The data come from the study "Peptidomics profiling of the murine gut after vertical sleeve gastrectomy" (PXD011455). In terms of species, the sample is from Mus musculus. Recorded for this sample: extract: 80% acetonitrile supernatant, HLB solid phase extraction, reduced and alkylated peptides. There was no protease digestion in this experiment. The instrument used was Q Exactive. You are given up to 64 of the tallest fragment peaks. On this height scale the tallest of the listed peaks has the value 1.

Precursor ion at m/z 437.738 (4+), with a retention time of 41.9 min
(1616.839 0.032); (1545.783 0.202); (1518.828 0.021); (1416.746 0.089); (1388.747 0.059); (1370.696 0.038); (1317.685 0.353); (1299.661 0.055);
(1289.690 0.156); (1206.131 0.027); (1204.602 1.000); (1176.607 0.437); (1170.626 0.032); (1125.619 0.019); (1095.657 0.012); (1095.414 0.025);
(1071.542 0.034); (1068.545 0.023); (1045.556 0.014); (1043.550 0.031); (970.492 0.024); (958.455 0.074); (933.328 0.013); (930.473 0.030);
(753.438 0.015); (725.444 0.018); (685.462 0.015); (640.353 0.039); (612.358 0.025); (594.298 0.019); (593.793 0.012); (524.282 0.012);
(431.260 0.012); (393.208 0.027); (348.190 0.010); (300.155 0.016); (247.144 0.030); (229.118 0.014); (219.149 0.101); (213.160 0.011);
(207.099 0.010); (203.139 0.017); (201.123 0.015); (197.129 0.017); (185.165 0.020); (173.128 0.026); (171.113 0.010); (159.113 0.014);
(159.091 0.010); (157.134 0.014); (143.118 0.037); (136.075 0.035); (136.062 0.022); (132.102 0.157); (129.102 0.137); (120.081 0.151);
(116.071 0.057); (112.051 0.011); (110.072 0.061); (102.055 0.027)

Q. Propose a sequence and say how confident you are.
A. FVKQHLC[Carbamidomethyl]GPHLVEAL, probability 99%

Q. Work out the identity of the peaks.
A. 1204.602 -> b10+, 1176.607 -> a10+, 1317.685 -> b11+, 1545.783 -> b13+, 132.102 -> y1+, 1289.690 -> a11+, 120.081 -> imm(F), 219.149 -> a2+, 1416.746 -> b12+, 110.072 -> imm(H), 1299.661 -> b11-H2O+, 640.353 -> b5+, 1616.839 -> b14+, 247.144 -> b2+, 102.055 -> imm(E), 612.358 -> a5+, 970.492 -> b8+, 185.165 -> internal-LV-CO, 594.298 -> b10-NH3++, 725.444 -> a6+, 203.139 -> y2+, 300.155 -> internal-VEA, 753.438 -> b6+, 201.123 -> internal-VE-CO, 229.118 -> internal-VE, 593.793 -> b10-H2O++, 213.160 -> internal-LV

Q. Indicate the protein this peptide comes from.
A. Insulin-1 (Ins1, P01325), residues 25 to 39.